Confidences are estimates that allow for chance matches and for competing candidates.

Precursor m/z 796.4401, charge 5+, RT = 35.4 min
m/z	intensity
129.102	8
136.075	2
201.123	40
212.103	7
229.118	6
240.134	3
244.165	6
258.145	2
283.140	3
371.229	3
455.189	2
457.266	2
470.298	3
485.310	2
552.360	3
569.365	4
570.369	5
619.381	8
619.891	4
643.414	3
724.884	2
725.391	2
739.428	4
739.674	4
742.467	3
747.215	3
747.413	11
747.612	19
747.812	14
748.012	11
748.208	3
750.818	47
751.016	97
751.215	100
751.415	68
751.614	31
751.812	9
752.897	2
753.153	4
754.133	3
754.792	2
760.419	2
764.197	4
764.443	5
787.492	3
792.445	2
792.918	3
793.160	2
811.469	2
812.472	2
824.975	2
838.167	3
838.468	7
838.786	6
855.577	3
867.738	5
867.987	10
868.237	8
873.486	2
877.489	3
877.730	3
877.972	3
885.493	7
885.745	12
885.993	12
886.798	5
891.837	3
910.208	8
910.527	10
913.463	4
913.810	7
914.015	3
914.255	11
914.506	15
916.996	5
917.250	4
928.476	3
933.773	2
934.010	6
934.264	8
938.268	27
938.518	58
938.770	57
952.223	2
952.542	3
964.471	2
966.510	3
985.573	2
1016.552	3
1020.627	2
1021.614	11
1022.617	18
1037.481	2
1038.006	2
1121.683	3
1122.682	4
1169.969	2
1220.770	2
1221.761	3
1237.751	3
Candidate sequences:
  DIPNAGDEALKNLDHDGVIRIGAEVKPGDILVGKITPK 0.60
Peaks accounted for:
mz,ion
751.215,y36^5 2nd isotope
751.016,y36^5 isotope
751.415,y36^5 3rd isotope
750.818,y36^5
201.123,a2
129.102,y1-H2O
619.381,y12++
229.118,b2
244.165,y2
569.365,y5-NH3
1122.682,y11-H2O
1121.683,y22-H2O++
754.133,y22+++
838.167,y24+++
643.414,y6
1237.751,y12
855.577,y8
952.223,y27+++

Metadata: Source species: Akkermansia muciniphila ATCC BAA-835. Experimental condition: strain: MucT (ATCC BAA-835); material: cells; medium: basal medium; treatment: vehicle control; time: 21 h. Protease for the digest: trypsin. The fragmentation method was HCD, and the measurements were made on Orbitrap Exploris 480.